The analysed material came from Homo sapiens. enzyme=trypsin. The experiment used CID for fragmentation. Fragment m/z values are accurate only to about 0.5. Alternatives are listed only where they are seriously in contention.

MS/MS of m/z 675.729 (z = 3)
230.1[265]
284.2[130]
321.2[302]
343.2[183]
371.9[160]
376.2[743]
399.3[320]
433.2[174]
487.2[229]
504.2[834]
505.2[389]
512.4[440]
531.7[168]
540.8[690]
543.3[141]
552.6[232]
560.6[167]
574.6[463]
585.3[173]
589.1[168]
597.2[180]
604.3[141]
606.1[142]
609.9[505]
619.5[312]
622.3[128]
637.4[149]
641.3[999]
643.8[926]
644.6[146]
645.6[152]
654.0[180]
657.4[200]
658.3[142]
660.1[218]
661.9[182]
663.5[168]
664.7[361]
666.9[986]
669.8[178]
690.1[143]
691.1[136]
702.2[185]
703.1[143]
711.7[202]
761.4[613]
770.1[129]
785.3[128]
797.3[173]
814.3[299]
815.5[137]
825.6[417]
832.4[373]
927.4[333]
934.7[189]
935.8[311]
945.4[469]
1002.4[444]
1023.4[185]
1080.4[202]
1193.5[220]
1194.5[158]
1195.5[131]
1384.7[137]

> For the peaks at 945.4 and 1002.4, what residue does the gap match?
Observed difference: 57.0. Matching residue: glycine (G). Residue mass: 57.0.

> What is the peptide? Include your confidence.
* (+229.16)-ILSTSTIGPEGVHQK(+229.16) (confident)

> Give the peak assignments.
y3++ = 321.2; b1 = 343.2; y1 = 376.2; y5++ = 399.3; y2-NH3 = 487.2; y2 = 504.2; y7++ = 512.4; y8-H2O++ = 531.7; y8++ = 540.8; b3 = 543.3; y9++ = 597.2; y3 = 641.3; b11++ = 643.8; precursor-H2O+++ = 669.8; b13++ = 761.4; y13++ = 785.3; y5 = 797.3; b6-H2O = 814.3; b14++ = 825.6; b6 = 832.4; b7-H2O = 927.4; b7 = 945.4; b8 = 1002.4; y7 = 1023.4; y8 = 1080.4; y9 = 1193.5; y9 isotope = 1194.5; b12 = 1384.7

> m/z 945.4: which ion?
m/z 945.4 is due to b7, that is, the first 7 residues (ILSTSTI), charge 1+.

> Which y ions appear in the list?
y1, y2, y3, y5, y7, y8, y9 and y13.